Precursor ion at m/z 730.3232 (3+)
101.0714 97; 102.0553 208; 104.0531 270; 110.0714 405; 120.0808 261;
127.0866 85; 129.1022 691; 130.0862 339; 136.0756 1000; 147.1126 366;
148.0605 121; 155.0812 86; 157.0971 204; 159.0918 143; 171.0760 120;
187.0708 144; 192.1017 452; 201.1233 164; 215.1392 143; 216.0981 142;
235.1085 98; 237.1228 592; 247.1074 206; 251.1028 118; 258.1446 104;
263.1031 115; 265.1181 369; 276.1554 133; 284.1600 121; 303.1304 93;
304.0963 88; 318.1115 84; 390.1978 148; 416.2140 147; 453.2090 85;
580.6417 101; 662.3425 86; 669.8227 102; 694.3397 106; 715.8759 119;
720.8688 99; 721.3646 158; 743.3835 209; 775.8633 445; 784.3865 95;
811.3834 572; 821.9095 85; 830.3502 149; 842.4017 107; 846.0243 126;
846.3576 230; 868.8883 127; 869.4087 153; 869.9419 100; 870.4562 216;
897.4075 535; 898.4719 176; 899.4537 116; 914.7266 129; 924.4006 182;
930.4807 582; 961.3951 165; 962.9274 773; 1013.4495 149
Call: YTMGDAPDYDRSQWLNEK - firm
Mods: none; Calculated mass: 2187.9531 Da; Error: -2.4 ppm; Matched intensity: 55%
Annotation:
147.1126,y1
276.1554,y2
390.1978,y3
669.8227,y10++
775.8633,y12++
811.3834,y13++
868.8883,y14++
897.4075,y15++
962.9274,y16++
1013.4495,y17++
265.1181,b2
129.1022,y1-H2O
130.0862,y1-NH3
258.1446,y2-H2O
247.1074,b2-H2O
237.1228,a2
187.0708,int. DA
216.0981,int. SQ
304.0963,int. MGD
101.0714,imm(Q)
102.0553,imm(E)
104.0531,imm(M)
136.0756,imm(Y)
159.0918,imm(W)

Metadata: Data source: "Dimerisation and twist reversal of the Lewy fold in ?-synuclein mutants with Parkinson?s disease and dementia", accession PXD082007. The material is from Homo sapiens. The protease here was trypsin. The spectra were recorded with HCD fragmentation.